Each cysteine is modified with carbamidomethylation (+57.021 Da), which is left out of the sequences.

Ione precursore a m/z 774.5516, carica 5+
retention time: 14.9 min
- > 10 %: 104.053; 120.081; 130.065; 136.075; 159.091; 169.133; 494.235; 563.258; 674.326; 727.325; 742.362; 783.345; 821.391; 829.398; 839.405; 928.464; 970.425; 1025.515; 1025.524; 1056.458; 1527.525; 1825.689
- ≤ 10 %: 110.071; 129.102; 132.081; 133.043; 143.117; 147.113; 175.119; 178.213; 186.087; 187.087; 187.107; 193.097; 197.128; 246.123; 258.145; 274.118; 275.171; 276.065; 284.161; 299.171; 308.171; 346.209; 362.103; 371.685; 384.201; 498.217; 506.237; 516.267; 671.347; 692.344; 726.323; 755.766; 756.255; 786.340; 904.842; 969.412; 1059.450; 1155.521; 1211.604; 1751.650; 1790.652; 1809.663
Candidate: LGHGEPTFMNSTVFHVPDVADMDCWPVSPEFGHR (0.90)
Mass error: -0.4 ppm; Share of listed intensity explained: 54%; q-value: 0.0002; Neutral mass: 3867.722 Da
Fragment ions:
imm(M): 104.053
imm(H): 110.071
imm(F): 120.081
imm(C(cam)): 133.043
a2: 143.117
imm(W): 159.091
internal VP-CO: 169.133
y1: 175.119
internal VS: 187.107
internal VP: 197.128
internal DC: 276.065
internal PVS: 284.161
b3: 308.171
internal DMD: 362.103
y6 2+: 371.685
internal VFH: 384.201
b5: 494.235
internal PDVAD: 498.217
y4: 516.267
b7-H2O: 674.326
y6: 742.362
b8-H2O: 821.391
y7: 829.398
b8: 839.405
y8: 928.464
y9: 1025.515
y10: 1211.604

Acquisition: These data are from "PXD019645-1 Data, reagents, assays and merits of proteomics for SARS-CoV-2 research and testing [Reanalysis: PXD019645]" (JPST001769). The peptides come from proteins digested with trypsin. Recorded on Orbitrap Fusion Lumos.